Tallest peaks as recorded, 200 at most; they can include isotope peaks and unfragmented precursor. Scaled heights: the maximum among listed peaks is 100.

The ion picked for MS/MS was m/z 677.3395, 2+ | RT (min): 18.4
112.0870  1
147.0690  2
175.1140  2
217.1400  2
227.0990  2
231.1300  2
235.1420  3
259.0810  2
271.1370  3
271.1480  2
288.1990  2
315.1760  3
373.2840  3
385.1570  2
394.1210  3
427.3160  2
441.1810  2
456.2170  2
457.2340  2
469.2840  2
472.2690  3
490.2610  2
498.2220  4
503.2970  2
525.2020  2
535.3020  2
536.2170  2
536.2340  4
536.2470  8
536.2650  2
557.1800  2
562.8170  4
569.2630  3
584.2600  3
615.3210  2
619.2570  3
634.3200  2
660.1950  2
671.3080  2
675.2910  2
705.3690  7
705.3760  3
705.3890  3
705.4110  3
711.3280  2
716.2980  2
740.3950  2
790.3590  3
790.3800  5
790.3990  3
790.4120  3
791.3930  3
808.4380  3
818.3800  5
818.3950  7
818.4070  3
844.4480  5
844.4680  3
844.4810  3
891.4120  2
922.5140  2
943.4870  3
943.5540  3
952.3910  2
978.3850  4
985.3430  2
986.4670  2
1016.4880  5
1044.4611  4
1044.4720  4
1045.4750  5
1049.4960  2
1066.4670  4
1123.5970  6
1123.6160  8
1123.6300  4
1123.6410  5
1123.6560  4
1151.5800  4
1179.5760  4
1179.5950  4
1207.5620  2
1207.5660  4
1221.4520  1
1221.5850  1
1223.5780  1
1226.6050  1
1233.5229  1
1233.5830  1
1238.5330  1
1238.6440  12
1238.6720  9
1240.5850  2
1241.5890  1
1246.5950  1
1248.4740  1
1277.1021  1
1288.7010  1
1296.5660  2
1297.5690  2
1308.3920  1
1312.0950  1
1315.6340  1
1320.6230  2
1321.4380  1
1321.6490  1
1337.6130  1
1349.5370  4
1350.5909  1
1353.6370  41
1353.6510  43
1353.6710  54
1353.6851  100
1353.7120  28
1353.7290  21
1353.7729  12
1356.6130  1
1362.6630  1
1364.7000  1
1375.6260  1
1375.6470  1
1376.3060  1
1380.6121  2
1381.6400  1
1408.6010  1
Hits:
1) DDYVRAMTNLR	90%
Mods: none | Precursor error: +10.2 ppm | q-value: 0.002 | Species: Bos taurus | Order not fixed by the main ion series: V4-R5
Fragment matches:
mz,ion
112.0870,imm. R-NH3
175.1140,y1
288.1990,y2
394.1210,b3
472.2690,y8-NH3^2
503.2970,y4
525.2020,b9-NH3^2
634.3200,y5
705.3690,y6
844.4480,y7-NH3
943.4870,y8-NH3
952.3910,b8
1066.4670,b9
1123.5970,y9
1179.5760,b10
1221.5850,y10-NH3
1238.6440,y10
1353.6510,parent

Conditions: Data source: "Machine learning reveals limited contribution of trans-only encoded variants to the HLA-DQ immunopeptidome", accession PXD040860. Taxon: Homo sapiens. The sample: run type: fraction series; strain: IHW09075; material: HLA-homozygous B lymphoblastoid cells; medium: RPMI with 15% fetal bovine serum and sodium pyruvate; extract: HLA-DQ-bound peptides (SPVL3 antibody affinity eluate); fraction: RP-HPLC fraction 19. The peptides under study were measured in the absence of a protease digestion step. Mass spectrometer used: TripleTOF 5600.